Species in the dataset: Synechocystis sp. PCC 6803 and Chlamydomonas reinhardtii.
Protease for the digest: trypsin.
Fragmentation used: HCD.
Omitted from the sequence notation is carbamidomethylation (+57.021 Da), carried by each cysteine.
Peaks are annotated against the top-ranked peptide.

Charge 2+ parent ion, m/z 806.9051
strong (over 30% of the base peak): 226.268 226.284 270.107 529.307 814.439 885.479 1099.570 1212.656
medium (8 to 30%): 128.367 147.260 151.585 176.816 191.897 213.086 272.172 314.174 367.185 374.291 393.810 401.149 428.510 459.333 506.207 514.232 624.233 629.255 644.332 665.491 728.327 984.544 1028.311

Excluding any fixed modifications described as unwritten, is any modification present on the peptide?
No, none.

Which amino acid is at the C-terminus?
R, that is, arginine.

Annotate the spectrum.
ion	m/z
y2 +PR	272.17
y5 +SAV	529.31
y6 +D	644.33
y8 +GL	814.44
y9 +A	885.48
y10 +V	984.54
y11 +D	1099.57
y12 +L	1212.66
b2 +DP	213.09
b3 +G	270.11
b4 +M	401.15
b5 +L	514.23
b6 +D	629.26
b7 +V	728.33

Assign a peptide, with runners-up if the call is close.
- DPGMLDVAGLDSAVPR - 0.99

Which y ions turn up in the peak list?
y2, y5, y6, y8, y9, y10, y11 and y12.

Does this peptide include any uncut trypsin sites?
None were missed.

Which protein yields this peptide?
TROVE domain-containing protein (CHLRE_17g726850v5, A0A2K3CQP7, Chlamydomonas reinhardtii), residues 780 to 795 (not unique: other genes encoding it, 1).